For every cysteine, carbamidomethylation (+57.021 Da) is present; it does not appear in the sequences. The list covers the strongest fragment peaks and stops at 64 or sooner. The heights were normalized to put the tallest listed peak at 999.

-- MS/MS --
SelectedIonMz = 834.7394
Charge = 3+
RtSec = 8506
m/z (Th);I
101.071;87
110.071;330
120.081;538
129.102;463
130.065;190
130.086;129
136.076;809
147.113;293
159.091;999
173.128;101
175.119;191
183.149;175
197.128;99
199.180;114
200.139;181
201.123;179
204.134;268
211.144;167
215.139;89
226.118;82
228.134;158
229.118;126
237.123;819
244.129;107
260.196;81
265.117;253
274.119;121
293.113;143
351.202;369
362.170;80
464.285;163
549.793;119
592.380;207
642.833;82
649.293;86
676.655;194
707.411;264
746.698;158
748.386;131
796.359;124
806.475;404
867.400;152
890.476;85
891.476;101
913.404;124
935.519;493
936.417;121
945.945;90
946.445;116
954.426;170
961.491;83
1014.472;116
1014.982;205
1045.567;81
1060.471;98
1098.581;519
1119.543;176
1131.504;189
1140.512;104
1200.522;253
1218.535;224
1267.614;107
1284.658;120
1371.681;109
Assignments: 147.113 is y1 +K, 204.134 is y2 +G, 351.202 is y3 +F, 464.285 is y4 +I, 592.380 is y5 +K, 707.411 is y6 +D, 806.475 is y7 +V, 935.519 is y8 +E, 1098.581 is y9 +Y, 549.793 is y9^2, 1284.658 is y10 +W, 642.833 is y10^2, 1371.681 is y11 +S, 945.945 is y16^2, 1014.472 is y17^2 +H, 1119.543 is y19^2 +PL, 746.698 is y19^3, 265.117 is b2 +TY, 362.170 is b3 +P, 913.404 is b8, 1060.471 is b9 +F, 1131.504 is b10 +A, 1218.535 is b11 +S, 129.102 is y1-H2O, 130.086 is y1-NH3, 1200.522 is b11-H2O, 237.123 is a2, 183.149 is int. PL-CO, 201.123 is int. EV-CO, 211.144 is int. PL, 229.118 is int. EV, 244.129 is int. DK, 274.119 is int. SW, 293.113 is int. YE, 649.293 is int. PLHGDE, 110.071 is imm H, 120.081 is imm F, 136.076 is imm Y, 159.091 is imm W, 946.445 is y16^2+i, 1014.982 is y17^2+i
Sequence: TYPLHGDEFASWYEVDKIFGK (very high, 99%)
Modifications: none; Calculated mass: 2501.1903 Da; Error: +2.4 ppm; Share of listed intensity explained: 79%; Bonds covered: 17 of 20; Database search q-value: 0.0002

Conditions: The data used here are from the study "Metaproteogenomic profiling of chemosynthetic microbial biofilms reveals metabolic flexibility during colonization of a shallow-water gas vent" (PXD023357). Metaproteogenomic study of filamentous chemosynthetic microbial biofilms at a shallow-water CO2/H2S gas vent, comparing a young biofilm (grown 4 days on glass slides) with an established filament community on rocks. One sample of each stage was analysed by label-free metaproteomics, with metagenomes used for protein identification. The sample: organism: microbial mat metagenome (Epsilon- and Gammaproteobacteria); material: filamentous microbial biofilm; setting: shallow-water marine gas vent, about 3 m depth; extract: total protein, Laemmli buffer and urea, in-gel trypsin digest; method: label-free nanoLC-MS/MS, C18, Q Exactive HF, data-dependent acquisition. Cleaved with trypsin.